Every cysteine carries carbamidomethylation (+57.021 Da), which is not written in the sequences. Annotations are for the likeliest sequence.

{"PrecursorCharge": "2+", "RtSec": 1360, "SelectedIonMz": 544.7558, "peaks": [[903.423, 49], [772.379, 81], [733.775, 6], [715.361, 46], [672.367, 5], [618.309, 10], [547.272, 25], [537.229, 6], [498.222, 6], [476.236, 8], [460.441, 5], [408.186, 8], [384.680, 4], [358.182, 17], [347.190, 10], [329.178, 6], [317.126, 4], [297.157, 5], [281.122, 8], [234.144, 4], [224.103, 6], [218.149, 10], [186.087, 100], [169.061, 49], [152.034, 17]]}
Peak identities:
218.149,y2 +AK
347.190,y3 +E
476.236,y4 +E
547.272,y5 +A
618.309,y6 +A
715.361,y7 +P
358.182,y7^2
772.379,y8 +G
903.423,y9 +M
186.087,b2 +GQ
317.126,b3 +M
329.178,y3-18
169.061,b2-17
297.157,internal-GPAA
Plausible peptides:
- GQMGPAAEEAK, 99%
Mods: none; Precursor mass error: +0.2 ppm; Cleavages seen: 8 of 10; Measured neutral mass: 1087.497 Da

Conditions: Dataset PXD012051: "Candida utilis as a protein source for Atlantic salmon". Taxonomy: Salmo salar. The sample was digested using trypsin. Tandem mass spectra were obtained on Q Exactive.